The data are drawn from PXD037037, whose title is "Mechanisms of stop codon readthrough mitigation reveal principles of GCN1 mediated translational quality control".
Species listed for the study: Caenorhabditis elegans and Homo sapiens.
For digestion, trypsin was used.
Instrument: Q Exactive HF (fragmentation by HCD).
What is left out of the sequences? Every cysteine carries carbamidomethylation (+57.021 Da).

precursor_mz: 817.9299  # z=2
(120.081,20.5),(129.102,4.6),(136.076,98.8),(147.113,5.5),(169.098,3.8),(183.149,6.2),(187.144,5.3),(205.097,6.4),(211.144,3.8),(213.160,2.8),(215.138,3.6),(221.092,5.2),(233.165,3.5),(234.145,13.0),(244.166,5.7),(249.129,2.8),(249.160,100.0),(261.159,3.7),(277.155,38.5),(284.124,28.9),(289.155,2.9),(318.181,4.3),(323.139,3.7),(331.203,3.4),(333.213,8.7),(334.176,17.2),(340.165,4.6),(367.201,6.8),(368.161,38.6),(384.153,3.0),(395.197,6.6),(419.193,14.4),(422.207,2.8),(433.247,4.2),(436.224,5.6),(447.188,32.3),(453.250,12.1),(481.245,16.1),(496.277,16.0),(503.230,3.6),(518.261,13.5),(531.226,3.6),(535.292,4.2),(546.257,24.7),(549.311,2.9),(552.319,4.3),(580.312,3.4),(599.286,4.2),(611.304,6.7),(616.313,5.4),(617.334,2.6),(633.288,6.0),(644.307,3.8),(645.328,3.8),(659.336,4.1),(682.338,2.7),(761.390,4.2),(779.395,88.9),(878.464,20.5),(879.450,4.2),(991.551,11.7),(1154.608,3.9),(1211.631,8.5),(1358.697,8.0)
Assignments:
mz,ion
249.160,a2
136.076,imm(Y)
779.395,y7
368.161,int. FGY
277.155,b2
447.188,int. PADY
284.124,int. PAD
546.257,int. PADYV
120.081,imm(F)
878.464,y8
334.176,int. GYL
481.245,b4
496.277,y4
234.145,y2
453.250,a4
991.551,y9
333.213,y3
1211.631,y11
1358.697,y12
611.304,y5
205.097,int. FG
633.288,int. PADYVS
147.113,y1
616.313,a5
221.092,int. GY
129.102,y1-H2O
318.181,int. IFG
433.247,int. GYLV
761.390,y7-H2O
1154.608,y10
644.307,b5
169.098,int. PA
261.159,int. IF
233.165,int. IF-CO
213.160,int. LV
682.338,y6
ID: YIFGYLVPADYVSK
Conf.: 99%
Modified residues: none
Precursor mass error: +3.7 ppm
Explained intensity: 83%
Cleavages seen: 12 of 13
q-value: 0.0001
From protein: Probable ATP synthase subunit g 2, mitochondrial (asg-2, Q18803)
Position in protein: 101-114
Protein's organism: Caenorhabditis elegans
Precursor neutral mass: 1633.845 Da
Order not shown by the fragments: Y1-I2